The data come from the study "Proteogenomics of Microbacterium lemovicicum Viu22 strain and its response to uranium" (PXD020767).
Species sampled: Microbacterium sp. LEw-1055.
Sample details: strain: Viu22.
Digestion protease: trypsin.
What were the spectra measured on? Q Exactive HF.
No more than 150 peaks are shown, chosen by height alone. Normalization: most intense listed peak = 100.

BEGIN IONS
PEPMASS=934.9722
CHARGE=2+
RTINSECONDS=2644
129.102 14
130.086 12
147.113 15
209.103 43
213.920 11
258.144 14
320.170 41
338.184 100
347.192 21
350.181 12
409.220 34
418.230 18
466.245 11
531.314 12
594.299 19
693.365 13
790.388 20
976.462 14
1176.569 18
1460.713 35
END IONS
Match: SIHAGQVTVADGSDLAAEK [firm]
Elemental formula: C78H129N23O30; Calculated mass: 1867.9276 Da; Precursor mass error: +1.2 ppm; Backbone bonds with an ion: 11 of 18; Measured neutral mass: 1867.930 Da
Explained peaks: 129.102 -> y1-H2O | 130.086 -> y1-NH3 | 147.113 -> y1 | 209.103 -> internal HA | 258.144 -> y2-H2O | 320.170 -> b3-H2O | 338.184 -> b3 | 347.192 -> y3 | 409.220 -> b4 | 418.230 -> y4 | 466.245 -> b5 | 531.314 -> y5 | 594.299 -> b6 | 693.365 -> b7 | 790.388 -> y8 | 976.462 -> y10 | 1176.569 -> y12 | 1460.713 -> y15